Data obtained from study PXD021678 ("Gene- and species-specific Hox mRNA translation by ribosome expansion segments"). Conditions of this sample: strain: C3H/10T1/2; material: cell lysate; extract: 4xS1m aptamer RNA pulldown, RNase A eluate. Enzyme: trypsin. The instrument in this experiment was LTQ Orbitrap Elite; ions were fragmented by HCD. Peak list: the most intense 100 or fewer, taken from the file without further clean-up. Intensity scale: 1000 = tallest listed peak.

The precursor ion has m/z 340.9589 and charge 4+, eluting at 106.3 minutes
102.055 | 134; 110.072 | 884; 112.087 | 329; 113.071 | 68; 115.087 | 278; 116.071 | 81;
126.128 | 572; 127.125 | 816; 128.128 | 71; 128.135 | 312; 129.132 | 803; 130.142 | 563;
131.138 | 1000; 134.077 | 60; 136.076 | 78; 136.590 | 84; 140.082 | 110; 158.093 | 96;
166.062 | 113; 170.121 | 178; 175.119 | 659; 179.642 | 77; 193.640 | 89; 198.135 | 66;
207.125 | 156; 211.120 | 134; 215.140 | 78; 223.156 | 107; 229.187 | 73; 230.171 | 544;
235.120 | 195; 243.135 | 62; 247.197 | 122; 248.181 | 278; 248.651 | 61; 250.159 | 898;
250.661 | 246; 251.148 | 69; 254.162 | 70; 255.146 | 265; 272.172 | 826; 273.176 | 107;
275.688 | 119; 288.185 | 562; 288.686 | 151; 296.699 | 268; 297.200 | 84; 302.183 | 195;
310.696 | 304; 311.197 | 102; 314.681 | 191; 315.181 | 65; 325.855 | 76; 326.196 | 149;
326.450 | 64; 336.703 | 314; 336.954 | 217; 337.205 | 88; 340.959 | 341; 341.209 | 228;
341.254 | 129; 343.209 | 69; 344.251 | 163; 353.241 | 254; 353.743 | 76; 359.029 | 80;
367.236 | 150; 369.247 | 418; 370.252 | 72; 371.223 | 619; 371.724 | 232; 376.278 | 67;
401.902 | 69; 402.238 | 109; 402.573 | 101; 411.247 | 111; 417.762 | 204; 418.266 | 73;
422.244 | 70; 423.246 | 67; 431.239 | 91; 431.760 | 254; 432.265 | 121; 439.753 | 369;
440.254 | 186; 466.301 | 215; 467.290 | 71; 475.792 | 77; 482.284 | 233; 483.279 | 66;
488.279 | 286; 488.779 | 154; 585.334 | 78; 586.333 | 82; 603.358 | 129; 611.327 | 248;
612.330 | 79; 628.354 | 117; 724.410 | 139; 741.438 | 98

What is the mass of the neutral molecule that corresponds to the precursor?
The value is 1359.806 Da, the product of (m/z − 1.00728) and 4.

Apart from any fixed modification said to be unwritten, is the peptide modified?
Yes; a TMT 6/10/11-plex tag on the N-terminus.

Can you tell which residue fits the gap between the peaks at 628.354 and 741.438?
Difference 113.084, in line with leucine or isoleucine (L/I) (residue mass 113.084).

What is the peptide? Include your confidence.
(+229.16)-RPHLEARPR, 99%

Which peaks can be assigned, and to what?
y1 175.119 | y2 272.172 | y2 2+ 136.590 | y4 2+ 250.159 | y5 628.354 | y5 2+ 314.681 | y6 741.438 | y6 2+ 371.223 | y7 2+ 439.753 | y8 2+ 488.279 | y8 3+ 325.855 | b1 2+ 193.640 | b3 2+ 310.696 | b4 2+ 367.236 | b5 2+ 431.760 | y1-NH3 158.093 | y2-H2O 254.162 | y2-NH3 255.146 | y3-NH3 411.247 | y4-NH3 482.284 | y5-NH3 611.327 | y6-NH3 724.410 | y7-NH3 2+ 431.239 | b2-NH3 466.301 | b3-NH3 603.358 | b3-NH3 2+ 302.183 | precursor-NH3 4+ 336.703 | precursor 4+ 340.959 | internal-PH-CO 207.125 | internal-LE-CO 215.140 | internal-PH 235.120 | internal-LE 243.135 | E immonium 102.055 | H immonium 110.072 | R-NH3 immonium 112.087 | whole tag 230.171 | reporter ion 126.128 | reporter ion 127.125 | reporter ion 128.128 | reporter ion 128.135 | reporter ion 129.132 | reporter ion 130.142 | reporter ion 131.138 | y4 2+ 13C 250.661 | y2 13C 273.176 | b3 2+ 13C 311.197 | y5 2+ 13C 315.181 | precursor-NH3 4+ 13C 336.954 | precursor-NH3 4+ 13C2 337.205 | precursor 4+ 13C 341.209 | y6 2+ 13C 371.724 | b5 2+ 13C 432.265 | y7 2+ 13C 440.254 | y8 2+ 13C 488.779 | y5-NH3 13C 612.330

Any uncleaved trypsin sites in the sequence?
None present.